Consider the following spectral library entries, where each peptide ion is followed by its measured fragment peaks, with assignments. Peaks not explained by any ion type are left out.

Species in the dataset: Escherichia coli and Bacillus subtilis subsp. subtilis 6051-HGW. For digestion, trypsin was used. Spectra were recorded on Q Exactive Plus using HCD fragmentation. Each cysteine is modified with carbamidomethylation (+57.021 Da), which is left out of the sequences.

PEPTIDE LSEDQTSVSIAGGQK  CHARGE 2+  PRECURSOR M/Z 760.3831
<peaks>
(660.368 100) "y7"
(947.513 82) "y10"
(460.252 65) "y5"
(846.469 52) "y9"
(389.214 47) "y4"
(201.124 35) "b2"
(573.338 28) "y6"
(173.128 16) "a2"
(312.156 16) "b3-18"
(332.109 16) "int SED"
(1075.565 14) "y11"
(445.193 13) "b4"
(183.113 12) "b2-18"
(244.092 10) "int DQ"
(217.082 9) "int SE"
(129.102 8) "y1-18"
(245.075 7) "int ED"
</peaks>
Confidence: 99%

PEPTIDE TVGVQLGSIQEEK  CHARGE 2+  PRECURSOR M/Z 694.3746
<peaks>
(173.128 100) "a2"
(790.393 67) "y7"
(258.144 54) "b3"
(201.123 43) "b2"
(903.476 41) "y8"
(1187.629 35) "y11"
(1014.508 31) "y9-17"
(1031.535 28) "y9"
(129.102 26) "y1-18"
(329.218 20) "a4"
(285.156 20) "int GVQ"
(101.072 15) "Imm-Q"
(507.266 12) "y9-18(2+)"
(733.373 12) "y6"
(533.257 12) "y4"
(357.213 10) "b4"
(276.155 9) "y2"
(405.197 9) "y3"
(516.231 8) "y4-17"
(157.097 8) "int VG"
(1013.517 7) "y9-18"
(646.341 6) "y5"
(240.134 6) "b3-18"
(580.339 6) "b6-18"
(147.113 5) "y1"
(387.189 3) "y3-18"
(467.260 3) "b5-18"
(339.201 3) "b4-18"
(485.271 3) "b5"
(1130.594 3) "y10"
(228.135 3) "int VQ"
(637.362 2) "b7-18"
(242.150 2) "int QL"
(214.154 2) "int QL-28"
(398.238 2) "int GVQL"
(598.353 2) "b6"
(130.087 2) "y1-17"
(384.224 1) "int VGVQ"
</peaks>
Confidence: 99%

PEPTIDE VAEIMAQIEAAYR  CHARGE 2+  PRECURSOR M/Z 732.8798
<peaks>
(921.475 100) "y8"
(1052.514 97) "y9"
(171.112 84) "b2"
(300.155 72) "b3"
(850.440 38) "y7"
(609.299 35) "y5"
(722.378 31) "y6"
(143.118 27) "a2"
(1165.594 26) "y10"
(480.253 19) "y4"
(1294.651 19) "y11"
(413.238 17) "b4"
(385.246 17) "a4"
(338.179 10) "y2"
(314.170 7) "int AEI"
(225.123 7) "int EI-18"
(215.139 7) "int EI-28"
(243.133 7) "int EI"
(245.132 6) "int IM"
(201.087 6) "int AE"
(175.119 6) "y1"
(102.055 6) "Imm-E"
</peaks>
Confidence: 99%

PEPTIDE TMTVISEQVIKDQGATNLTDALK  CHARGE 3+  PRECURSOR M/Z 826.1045
<peaks>
(205.101 100) "a2"
(966.007 99) "y18(2+)"
(1122.607 87) "y21(2+)"
(1022.548 86) "y19(2+)"
(316.132 79) "b3-18"
(233.095 71) "b2"
(415.201 67) "b4-18"
(1003.541 51) "y10"
(1246.627 49) "y12"
(334.143 46) "b3"
(687.866 36) "y13(2+)"
(1374.719 34) "y13"
(875.480 34) "y8"
(1072.084 33) "y20(2+)"
(1114.587 31) "y11-18 iso1"
(1113.589 30) "y11-18"
(173.128 29) "int TV-28"
(331.234 28) "y3"
(557.295 26) "y11-18(2+)"
(444.208 26) "int SEQV"
(201.123 23) "int TV"
(547.307 23) "y5"
(433.211 21) "b4"
(922.493 19) "y17(2+)"
(774.439 19) "y7"
(345.140 19) "int SEQ"
(957.493 18) "y18-17(2+)"
(1487.802 18) "y14"
(946.522 17) "y9"
(1131.602 16) "y11"
(1014.042 16) "y19-17(2+)"
(260.197 15) "y2"
(446.257 14) "y4"
(857.966 14) "y16(2+)"
(528.286 13) "b5-18"
(985.528 12) "y10-18"
(1013.544 12) "y19-18(2+)"
</peaks>
Confidence: 99%

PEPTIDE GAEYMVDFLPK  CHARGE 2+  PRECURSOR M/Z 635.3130
<peaks>
(244.165 100) "y2"
(129.066 64) "b2"
(101.071 53) "a2"
(718.413 48) "y6"
(849.454 44) "y7"
(102.055 43) "Imm-E"
(258.108 31) "b3"
(1012.521 28) "y8"
(619.345 26) "y5"
(136.076 24) "Imm-Y"
(129.103 16) "y1-18"
(147.113 15) "y1"
(226.155 15) "y2-18"
(504.317 14) "y4"
(357.249 14) "y3"
(104.053 14) "Imm-M"
(265.118 11) "int EY-28"
(120.081 11) "Imm-F"
(362.171 10) "int VDF"
(293.112 10) "int EY"
(267.115 8) "int YM-28"
(393.175 7) "a4"
(346.143 6) "int MVD"
(421.170 6) "b4"
(493.210 6) "int MVDF"
(295.111 5) "int YM"
(130.086 3) "y1-17"
(230.114 3) "a3"
(1141.557 3) "y9"
(173.093 3) "int AE-28"
(376.189 3) "int DFL"
(552.212 3) "b5"
(201.088 2) "int AE"
(626.306 2) "precursor-18(2+)"
(509.208 2) "int YMVD"
(101.108 2) "Imm-K"
(240.098 1) "b3-18"
</peaks>
Confidence: 99%

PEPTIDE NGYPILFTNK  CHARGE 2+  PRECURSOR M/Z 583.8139
<peaks>
(136.076 100) "Imm-Y"
(832.493 77) "y7"
(335.135 57) "b3"
(172.072 42) "b2"
(622.354 22) "y5"
(416.750 17) "y7(2+)"
(509.273 16) "y4"
(318.109 15) "b3-17"
(362.204 14) "y3"
(144.077 13) "a2"
(183.149 12) "int PI-28"
(324.229 12) "int PIL"
(211.144 11) "int PI"
(317.125 7) "b3-18"
(471.296 7) "int PILF"
(86.097 6) "Imm-L/I"
(129.102 6) "y1-18"
(735.441 6) "y6"
(261.157 5) "y2"
(572.345 5) "int PILFT"
(815.465 5) "y7-17"
(814.477 4) "y7-18"
(87.056 4) "a1"
(147.113 2) "y1"
(498.281 2) "y8(2+)"
(84.081 1) "Imm-K-17"
(686.387 1) "int PILFTN"
(415.161 1) "b4-17"
(307.141 1) "a3"
(605.331 1) "y5-17"
(491.262 1) "y4-18"
(216.098 1) "int TN"
(244.129 1) "y2-17"
</peaks>
Confidence: 99%